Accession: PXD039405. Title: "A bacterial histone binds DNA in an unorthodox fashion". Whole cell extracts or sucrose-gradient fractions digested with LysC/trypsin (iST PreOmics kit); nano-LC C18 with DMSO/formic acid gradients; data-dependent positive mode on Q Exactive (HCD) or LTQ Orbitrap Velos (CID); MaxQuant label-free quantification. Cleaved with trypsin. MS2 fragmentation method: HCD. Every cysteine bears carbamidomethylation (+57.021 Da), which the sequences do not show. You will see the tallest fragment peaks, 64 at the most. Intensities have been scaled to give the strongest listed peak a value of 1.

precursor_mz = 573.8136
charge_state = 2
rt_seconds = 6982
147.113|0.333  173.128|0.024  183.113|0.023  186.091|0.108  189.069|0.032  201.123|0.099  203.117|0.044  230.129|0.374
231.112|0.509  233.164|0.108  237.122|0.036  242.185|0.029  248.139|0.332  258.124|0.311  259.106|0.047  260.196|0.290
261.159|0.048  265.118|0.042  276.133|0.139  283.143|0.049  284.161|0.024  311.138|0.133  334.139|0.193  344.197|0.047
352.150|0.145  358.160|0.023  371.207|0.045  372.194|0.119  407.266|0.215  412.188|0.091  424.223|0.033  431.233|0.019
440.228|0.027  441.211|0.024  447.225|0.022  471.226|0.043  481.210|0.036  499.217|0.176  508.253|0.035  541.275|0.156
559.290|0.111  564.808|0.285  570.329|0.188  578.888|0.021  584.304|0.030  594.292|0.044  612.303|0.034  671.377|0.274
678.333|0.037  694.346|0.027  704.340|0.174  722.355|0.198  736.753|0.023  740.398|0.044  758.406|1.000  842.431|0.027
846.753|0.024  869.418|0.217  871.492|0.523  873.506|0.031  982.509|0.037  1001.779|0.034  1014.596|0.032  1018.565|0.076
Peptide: QFISTYFLK (99%)
Calculated monoisotopic mass: 1145.6121 Da
Mass error: +0.5 ppm
Explained intensity: 74%
Backbone bonds with an ion: 8 of 8
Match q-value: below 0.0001
Source protein: Uncharacterized protein (Bd0147, Q6MRE0)
Neutral mass: 1145.613 Da
Peak identities:
- y1, 147.11
- IS-CO internal, 173.13
- IS-H2O internal, 183.11
- IS internal, 201.12
- FI-CO internal, 233.16
- TY-CO internal, 237.12
- y2-H2O, 242.19
- a2, 248.14
- b2-H2O, 258.12
- b2-NH3, 259.11
- y2, 260.20
- FI internal, 261.16
- TY internal, 265.12
- b2, 276.13
- YF-CO internal, 283.14
- YF internal, 311.14
- STY-H2O internal, 334.14
- STY internal, 352.15
- b3-H2O, 371.21
- b3-NH3, 372.19
- y3, 407.27
- TYF internal, 412.19
- YFL internal, 424.22
- STYF internal, 499.22
- b5-H2O, 559.29
- p-H2O++, 564.81
- y4, 570.33
- y5, 671.38
- b6-H2O, 722.36
- y6-H2O, 740.40
- y6, 758.41
- b7-H2O, 869.42
- y7, 871.49
- b8-H2O, 982.51
- y8, 1018.57